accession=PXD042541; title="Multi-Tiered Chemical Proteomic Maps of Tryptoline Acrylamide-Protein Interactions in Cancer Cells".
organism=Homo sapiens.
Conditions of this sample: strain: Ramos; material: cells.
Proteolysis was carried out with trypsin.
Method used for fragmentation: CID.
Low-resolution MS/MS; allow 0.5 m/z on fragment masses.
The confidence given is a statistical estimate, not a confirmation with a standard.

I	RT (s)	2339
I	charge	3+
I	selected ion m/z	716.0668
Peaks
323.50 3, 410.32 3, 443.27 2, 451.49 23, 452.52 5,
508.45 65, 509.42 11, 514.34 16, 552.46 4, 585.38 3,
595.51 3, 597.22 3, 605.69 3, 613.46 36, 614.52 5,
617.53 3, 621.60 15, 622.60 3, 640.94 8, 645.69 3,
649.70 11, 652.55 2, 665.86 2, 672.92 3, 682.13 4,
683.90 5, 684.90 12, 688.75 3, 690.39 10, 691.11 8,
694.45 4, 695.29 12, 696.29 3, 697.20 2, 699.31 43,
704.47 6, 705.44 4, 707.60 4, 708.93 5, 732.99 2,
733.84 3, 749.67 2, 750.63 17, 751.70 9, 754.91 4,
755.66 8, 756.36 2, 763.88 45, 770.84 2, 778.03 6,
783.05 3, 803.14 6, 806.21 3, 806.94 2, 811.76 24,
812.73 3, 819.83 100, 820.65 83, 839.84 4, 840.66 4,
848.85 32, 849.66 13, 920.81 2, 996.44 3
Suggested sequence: K[TMTpro]LENC[Carbamidomethyl]NYAVELGK[TMTpro]
Confidence in the match: moderate, 75%
Other candidates: -
Assigned peaks: y1 at 451.49; y1 13C at 452.52; y2 at 508.45; y2 13C at 509.42; y3 at 621.60; y3 13C at 622.60; b8++ at 649.70; b9++ at 699.31; y4 at 750.63; y4 13C at 751.70; b10++ at 763.88; b11++ at 819.83; b12++ at 848.85; y5 at 849.66; y6 at 920.81